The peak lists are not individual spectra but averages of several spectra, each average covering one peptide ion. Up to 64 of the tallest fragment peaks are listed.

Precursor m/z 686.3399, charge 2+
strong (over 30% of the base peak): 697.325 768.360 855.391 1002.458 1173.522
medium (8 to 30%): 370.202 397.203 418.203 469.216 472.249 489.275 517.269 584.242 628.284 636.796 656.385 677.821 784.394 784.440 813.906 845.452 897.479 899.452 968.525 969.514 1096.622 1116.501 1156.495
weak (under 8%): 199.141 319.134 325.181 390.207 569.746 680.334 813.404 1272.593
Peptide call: VVGNFSALDYMR (confident)
Explained intensity: 69%
Identified fragments:
* 199.141 = b2
* 319.134 = int(GNF)
* 370.202 = b4
* 418.203 = int(VGNF)
* 469.216 = y3
* 489.275 = a5
* 517.269 = b5
* 584.242 = y4
* 628.284 = y11-17^2+
* 636.796 = y11^2+
* 677.821 = parent-17^2+
* 697.325 = y5
* 768.360 = y6
* 855.391 = y7
* 1002.458 = y8
* 1116.501 = y9
* 1156.495 = y10-17
* 1173.522 = y10
* 1272.593 = y11

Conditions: The sample was sourced from Zea mays. The fragmentation method was CID.